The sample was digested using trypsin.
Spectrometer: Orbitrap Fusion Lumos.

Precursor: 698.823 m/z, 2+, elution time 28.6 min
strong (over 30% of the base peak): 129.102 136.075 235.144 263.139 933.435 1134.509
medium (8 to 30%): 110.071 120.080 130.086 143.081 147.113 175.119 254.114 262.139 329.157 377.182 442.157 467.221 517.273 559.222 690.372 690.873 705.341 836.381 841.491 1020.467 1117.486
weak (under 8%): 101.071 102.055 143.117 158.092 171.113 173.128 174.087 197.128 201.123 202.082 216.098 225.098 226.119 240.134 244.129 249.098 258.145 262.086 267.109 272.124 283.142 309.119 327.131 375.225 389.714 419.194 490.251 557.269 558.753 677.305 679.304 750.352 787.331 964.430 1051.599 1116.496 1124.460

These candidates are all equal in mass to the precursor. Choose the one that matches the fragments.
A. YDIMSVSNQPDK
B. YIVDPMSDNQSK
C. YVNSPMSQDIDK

C: YVNSPMSQDIDK. Ion matches (b and y): 2 for A, 1 for B and 12 for C.

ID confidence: 99%
Peak assignments:
147.113 y(1)+
262.139 y(2)+
375.225 y(3)+
490.251 y(4)+
705.341 y(6)+
836.381 y(7)+
933.435 y(8)+
467.221 y(8)++
1020.467 y(9)+
1134.509 y(10)+
263.139 b(2)+
377.182 b(3)+
129.102 y(1)-H2O+
130.086 y(1)-NH3+
244.129 y(2)-H2O+
1116.496 y(10)-H2O+
558.753 y(10)-H2O++
235.144 a(2)+
174.087 internal NS-CO
202.082 internal NS
216.098 internal SQ
559.222 internal PMSQD
101.071 imm(Q)
136.075 imm(Y)